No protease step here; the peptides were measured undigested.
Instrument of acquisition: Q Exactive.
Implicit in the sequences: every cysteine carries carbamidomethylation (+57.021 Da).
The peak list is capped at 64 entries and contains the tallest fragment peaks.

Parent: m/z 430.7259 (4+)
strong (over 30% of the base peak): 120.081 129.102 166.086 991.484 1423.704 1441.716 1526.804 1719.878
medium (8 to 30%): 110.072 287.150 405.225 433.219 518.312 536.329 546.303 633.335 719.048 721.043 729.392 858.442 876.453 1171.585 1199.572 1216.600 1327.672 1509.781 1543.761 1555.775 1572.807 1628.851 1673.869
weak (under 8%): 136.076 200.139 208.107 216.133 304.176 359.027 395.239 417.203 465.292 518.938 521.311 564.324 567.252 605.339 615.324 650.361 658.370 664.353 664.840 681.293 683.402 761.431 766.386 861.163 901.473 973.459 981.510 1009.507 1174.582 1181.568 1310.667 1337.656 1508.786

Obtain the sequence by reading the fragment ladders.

For precursor m/z 430.7259 and charge 4+: neutral mass 1718.874 Da.

For the y series, read from the C-terminus and start from water plus a proton (19.018):
y1 166.086: +147.068 = F
y? 521.311: +355.225 = a stretch that the mass alone does not identify
y? 658.370: +137.059 = H
y? 1174.582: +516.212 = a stretch that the mass alone does not identify
y? 1572.807: +398.225 = a stretch that the mass alone does not identify
Subtract the last y ion from the whole peptide (MH+): 147.07 = F

Series: b; read from: N-terminus; start: a proton (1.007):
b2 304.176: +303.169 = a gap that fits F + R (order open)
b3 433.219: +129.043 = E
b4 546.303: +113.084 = L/I
b5 633.335: +87.032 = S
b6 761.431: +128.096 = K
b7 876.453: +115.022 = D
b8 991.484: +115.031 = D
b10 1199.572: +208.088 = a gap that fits A + H (order open)
b11 1327.672: +128.100 = K
b12 1441.716: +114.044 = N
Beyond the last b ion, up to the whole peptide (MH+, less water): 260.16 = a gap that fits F + L/I (order open)

Across the two ladders, b 304.176 to the complement of y 1572.807: 156.09 = R
Across the two ladders, b 991.484 to the complement of y 658.370: 71.04 = A
Across the two ladders, b 1441.716 to the complement of y 166.086: 113.09 = L/I

The matched peptide reads FREISKDDAHKNIF and has a calculated mass of 1718.874 Da. Note that the steps do not separate L from I.

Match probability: 99%
Peak labels: y1 (166.09), y4 (521.31), y5 (658.37), y10 (1174.58), y13 (1572.81), b2 (304.18), b3 (433.22), b4 (546.30), b5 (633.34), b6 (761.43), b7 (876.45), b8 (991.48), b10 (1199.57), b11 (1327.67), b12 (1441.72), b13+++ (518.94), y13-NH3 (1555.78), b2-NH3 (287.15), b3-H2O++ (208.11), b5-H2O (615.32), b7-H2O (858.44), b10-H2O (1181.57), b12-H2O (1423.70), a3 (405.23), a4 (518.31), a5 (605.34), a10 (1171.59), precursor (1719.88), int(SK) (216.13), Imm-H (110.07), Imm-F (120.08)